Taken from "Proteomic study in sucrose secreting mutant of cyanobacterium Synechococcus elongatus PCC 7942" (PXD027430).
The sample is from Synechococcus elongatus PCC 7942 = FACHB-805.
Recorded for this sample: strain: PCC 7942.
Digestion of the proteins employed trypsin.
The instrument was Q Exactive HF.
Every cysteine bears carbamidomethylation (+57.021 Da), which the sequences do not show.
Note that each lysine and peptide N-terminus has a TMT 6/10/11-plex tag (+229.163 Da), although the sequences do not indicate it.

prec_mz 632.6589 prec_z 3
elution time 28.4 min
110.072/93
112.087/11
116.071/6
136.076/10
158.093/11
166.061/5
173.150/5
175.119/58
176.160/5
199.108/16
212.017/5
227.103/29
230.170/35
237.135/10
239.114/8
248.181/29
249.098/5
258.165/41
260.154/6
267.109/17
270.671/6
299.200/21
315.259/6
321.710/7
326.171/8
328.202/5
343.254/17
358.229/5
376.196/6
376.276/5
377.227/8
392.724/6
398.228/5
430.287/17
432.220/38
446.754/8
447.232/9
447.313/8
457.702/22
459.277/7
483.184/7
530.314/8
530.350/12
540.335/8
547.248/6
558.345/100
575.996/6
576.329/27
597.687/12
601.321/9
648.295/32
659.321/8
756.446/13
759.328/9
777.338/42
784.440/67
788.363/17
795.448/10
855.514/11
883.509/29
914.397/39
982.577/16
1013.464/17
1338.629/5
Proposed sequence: LSQPEVVHETDQER, very strong, 99%
PTMs: only the fixed ones
Formula: C77[13C]4H131N22[15N]O29
Calculated mass: 1894.9588 Da
Error: -2.0 ppm
Bonds covered: 11 of 13
From protein: Large ribosomal subunit protein bL35 (rpmI, Q31NR1)
Species: Synechococcus elongatus
Neutral mass: 1894.955 Da
Peaks accounted for:
m/z 175.119: y1 +R
m/z 432.220: y3 +QE
m/z 547.248: y4 +D
m/z 648.295: y5 +T
m/z 777.338: y6 +E
m/z 914.397: y7 +H
m/z 457.702: y7(2+)
m/z 1013.464: y8 +V
m/z 1338.629: y11 +PEV
m/z 343.254: b1 +L
m/z 430.287: b2 +S
m/z 558.345: b3 +Q
m/z 784.440: b5 +PE
m/z 883.509: b6 +V
m/z 982.577: b7 +V
m/z 158.093: y1-NH3
m/z 759.328: y6-H2O
m/z 540.335: b3-H2O
m/z 315.259: a1
m/z 530.350: a3
m/z 756.446: a5
m/z 855.514: a6
m/z 199.108: int(PE-CO)
m/z 227.103: int(PE)
m/z 237.135: int(VH)
m/z 239.114: int(HE-CO)
m/z 249.098: int(HE-H2O)
m/z 267.109: int(HE)
m/z 326.171: int(PEV)
m/z 483.184: int(HETD)
m/z 110.072: immonium H
m/z 112.087: immonium R-NH3
m/z 230.170: tag ion